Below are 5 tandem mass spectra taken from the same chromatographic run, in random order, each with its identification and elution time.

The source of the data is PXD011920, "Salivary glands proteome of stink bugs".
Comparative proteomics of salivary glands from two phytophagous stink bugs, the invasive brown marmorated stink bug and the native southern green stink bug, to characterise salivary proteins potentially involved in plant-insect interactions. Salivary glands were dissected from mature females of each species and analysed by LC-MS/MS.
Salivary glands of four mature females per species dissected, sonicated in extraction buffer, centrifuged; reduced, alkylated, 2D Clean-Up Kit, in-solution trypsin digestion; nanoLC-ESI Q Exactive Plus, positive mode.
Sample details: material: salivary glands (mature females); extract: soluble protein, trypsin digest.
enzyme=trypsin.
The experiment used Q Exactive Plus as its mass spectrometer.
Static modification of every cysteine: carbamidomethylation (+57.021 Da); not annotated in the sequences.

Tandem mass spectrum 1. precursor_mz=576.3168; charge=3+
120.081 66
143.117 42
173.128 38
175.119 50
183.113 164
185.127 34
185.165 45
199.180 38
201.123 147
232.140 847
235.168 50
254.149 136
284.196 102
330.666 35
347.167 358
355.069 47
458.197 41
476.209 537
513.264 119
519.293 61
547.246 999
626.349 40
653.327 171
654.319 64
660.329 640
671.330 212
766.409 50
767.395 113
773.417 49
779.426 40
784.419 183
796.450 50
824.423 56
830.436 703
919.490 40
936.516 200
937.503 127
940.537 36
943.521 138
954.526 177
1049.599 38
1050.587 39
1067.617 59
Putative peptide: LSAPSTNLLGLLAEN[Deamidated]GR, confident
Ions assigned: y(1) (175.119) | y(2) (232.140) | y(3) (347.167) | y(4) (476.209) | y(5) (547.246) | y(6) (660.329) | y(6)++ (330.666) | y(7) (773.417) | y(8) (830.436) | y(9) (943.521) | b(2) (201.123) | b(7) (671.330) | b(8) (784.419) | b(10) (954.526) | b(11) (1067.617) | y(4)-H2O (458.197) | b(2)-H2O (183.113) | b(3)-H2O (254.149) | b(7)-H2O (653.327) | b(8)-H2O (766.409) | b(8)-NH3 (767.395) | b(10)-H2O (936.516) | b(10)-NH3 (937.503) | b(11)-H2O (1049.599) | b(11)-NH3 (1050.587) | a(2) (173.128) | int LA (185.127) | int LLG (284.196) | int PSTNL (513.264) | int PSTNLL (626.349)
Elution time: 51.5 minutes

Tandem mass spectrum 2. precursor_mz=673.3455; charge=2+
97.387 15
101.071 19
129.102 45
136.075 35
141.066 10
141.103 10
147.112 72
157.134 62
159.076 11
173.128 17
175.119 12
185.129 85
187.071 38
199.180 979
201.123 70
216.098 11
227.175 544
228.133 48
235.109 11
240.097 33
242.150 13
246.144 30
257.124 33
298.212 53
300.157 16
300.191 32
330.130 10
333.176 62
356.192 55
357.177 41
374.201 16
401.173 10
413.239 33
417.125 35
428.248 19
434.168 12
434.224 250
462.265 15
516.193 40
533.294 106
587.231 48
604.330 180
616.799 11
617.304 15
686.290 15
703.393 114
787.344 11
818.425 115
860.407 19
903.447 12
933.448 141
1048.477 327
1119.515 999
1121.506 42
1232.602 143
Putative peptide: ILADDDVAVTGEK, confident
Ions assigned: y(1) (147.112) | y(3) (333.176) | y(4) (434.224) | y(5) (533.294) | y(6) (604.330) | y(7) (703.393) | y(8) (818.425) | y(9) (933.448) | y(10) (1048.477) | y(11) (1119.515) | y(12) (1232.602) | y(12)++ (616.799) | b(2) (227.175) | b(3) (298.212) | b(4) (413.239) | y(1)-H2O (129.102) | a(2) (199.180) | int TG-H2O (141.066) | int LA-CO (157.134) | int TG (159.076) | int VT-CO (173.128) | int LA (185.129) | int AD (187.071) | int VT (201.123) | int LAD (300.157) | int DDV (330.130) | int ADDD (417.125) | y(12)++ M+1 (617.304)
Elution time: 23.6 minutes

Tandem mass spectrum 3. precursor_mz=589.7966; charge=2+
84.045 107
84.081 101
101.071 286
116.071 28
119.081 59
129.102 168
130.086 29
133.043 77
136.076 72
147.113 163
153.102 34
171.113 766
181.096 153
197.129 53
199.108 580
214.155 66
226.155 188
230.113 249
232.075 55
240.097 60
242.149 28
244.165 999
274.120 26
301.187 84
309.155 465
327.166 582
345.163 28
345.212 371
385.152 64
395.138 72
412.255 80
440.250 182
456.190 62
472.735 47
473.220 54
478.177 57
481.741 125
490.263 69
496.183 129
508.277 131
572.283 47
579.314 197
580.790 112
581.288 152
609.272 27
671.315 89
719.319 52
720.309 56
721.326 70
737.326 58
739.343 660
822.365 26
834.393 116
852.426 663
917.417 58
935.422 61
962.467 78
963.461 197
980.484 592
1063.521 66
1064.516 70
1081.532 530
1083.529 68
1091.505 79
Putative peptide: PTQICAYTPK, confident
Ions assigned: y(1) (147.113) | y(2) (244.165) | y(3) (345.212) | y(4) (508.277) | y(5) (579.314) | y(6) (739.343) | y(7) (852.426) | y(8) (980.484) | y(9) (1081.532) | b(2) (199.108) | b(3) (327.166) | b(4) (440.250) | b(6) (671.315) | b(8) (935.422) | y(1)-H2O (129.102) | y(1)-NH3 (130.086) | y(2)-H2O (226.155) | y(4)-H2O (490.263) | y(6)-H2O (721.326) | y(8)-H2O (962.467) | y(8)-NH3 (963.461) | y(8)-H2O++ (481.741) | y(9)-H2O (1063.521) | y(9)-NH3 (1064.516) | b(2)-H2O (181.096) | b(3)-H2O (309.155) | b(8)-H2O (917.417) | a(2) (171.113) | a(4) (412.255) | precursor-H2O++ (580.790) | precursor-NH3++ (581.288) | int QI-CO (214.155) | int TQ (230.113) | int CA (232.075) | int QI (242.149) | int IC (274.120) | int CAY (395.138) | int QICA (473.220) | int CAYT (496.183) | imm(Q-NH3) (84.045) | imm(K-NH3) (84.081) | imm(Q) (101.071) | imm(C(cam)) (133.043) | imm(Y) (136.076)
Elution time: 20.4 minutes

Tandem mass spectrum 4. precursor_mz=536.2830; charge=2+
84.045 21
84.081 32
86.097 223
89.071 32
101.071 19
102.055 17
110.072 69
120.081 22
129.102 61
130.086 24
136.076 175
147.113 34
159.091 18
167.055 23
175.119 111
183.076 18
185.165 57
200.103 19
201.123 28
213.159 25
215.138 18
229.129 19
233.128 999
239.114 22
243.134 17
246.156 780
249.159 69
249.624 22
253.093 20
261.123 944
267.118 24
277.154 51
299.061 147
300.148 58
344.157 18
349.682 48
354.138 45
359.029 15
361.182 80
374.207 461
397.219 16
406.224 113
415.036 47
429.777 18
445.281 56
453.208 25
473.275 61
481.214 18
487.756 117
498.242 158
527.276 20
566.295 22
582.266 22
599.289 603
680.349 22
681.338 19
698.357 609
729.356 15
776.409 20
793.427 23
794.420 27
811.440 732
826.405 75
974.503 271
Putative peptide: PYLVTHDAR, confident
Ions assigned: y(1) (175.119) | y(2) (246.156) | y(3) (361.182) | y(4) (498.242) | y(4)++ (249.624) | y(5) (599.289) | y(5)++ (300.148) | y(6) (698.357) | y(6)++ (349.682) | y(7) (811.440) | y(7)++ (406.224) | y(8) (974.503) | y(8)++ (487.756) | b(2) (261.123) | b(3) (374.207) | b(4) (473.275) | b(7) (826.405) | y(2)-NH3 (229.129) | y(3)-NH3 (344.157) | y(4)-NH3 (481.214) | y(5)-NH3 (582.266) | y(6)-H2O (680.349) | y(7)-H2O (793.427) | y(7)-NH3 (794.420) | y(7)-H2O++ (397.219) | a(2) (233.128) | a(4) (445.281) | precursor-H2O++ (527.276) | int LV-CO (185.165) | int VT (201.123) | int LV (213.159) | int TH (239.114) | int YL-CO (249.159) | int HD (253.093) | int YL (277.154) | int THD (354.138) | int VTHD (453.208) | imm(L/I) (86.097) | imm(H) (110.072) | imm(Y) (136.076)
Elution time: 27.5 minutes

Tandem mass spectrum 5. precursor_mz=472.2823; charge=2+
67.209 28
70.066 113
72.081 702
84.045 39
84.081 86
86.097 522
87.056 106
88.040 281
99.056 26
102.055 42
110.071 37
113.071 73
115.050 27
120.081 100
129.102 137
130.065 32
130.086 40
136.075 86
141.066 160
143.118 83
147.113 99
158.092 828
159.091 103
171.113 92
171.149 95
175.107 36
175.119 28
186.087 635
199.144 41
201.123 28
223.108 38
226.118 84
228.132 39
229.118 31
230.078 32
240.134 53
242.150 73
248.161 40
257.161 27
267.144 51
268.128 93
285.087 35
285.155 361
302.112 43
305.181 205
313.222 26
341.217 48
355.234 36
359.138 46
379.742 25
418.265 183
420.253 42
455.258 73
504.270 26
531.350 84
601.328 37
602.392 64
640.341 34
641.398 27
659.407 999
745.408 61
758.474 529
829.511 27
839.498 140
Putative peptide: NAVGAIIGTK, confident
Ions assigned: y(1) (147.113) | y(2) (248.161) | y(3) (305.181) | y(4) (418.265) | y(5) (531.350) | y(6) (602.392) | y(7) (659.407) | y(8) (758.474) | y(8)++ (379.742) | y(9) (829.511) | b(2) (186.087) | b(3) (285.155) | y(1)-H2O (129.102) | y(1)-NH3 (130.086) | y(7)-H2O (641.398) | b(3)-H2O (267.144) | b(3)-NH3 (268.128) | a(1) (87.056) | a(2) (158.092) | a(3) (257.161) | int AV-CO (143.118) | int AV (171.113) | int AVG (228.132) | int GAI (242.150) | int VGAI (341.217) | int GAII (355.234) | imm(V) (72.081) | imm(K-NH3) (84.081) | imm(L/I) (86.097)
Elution time: 24.7 minutes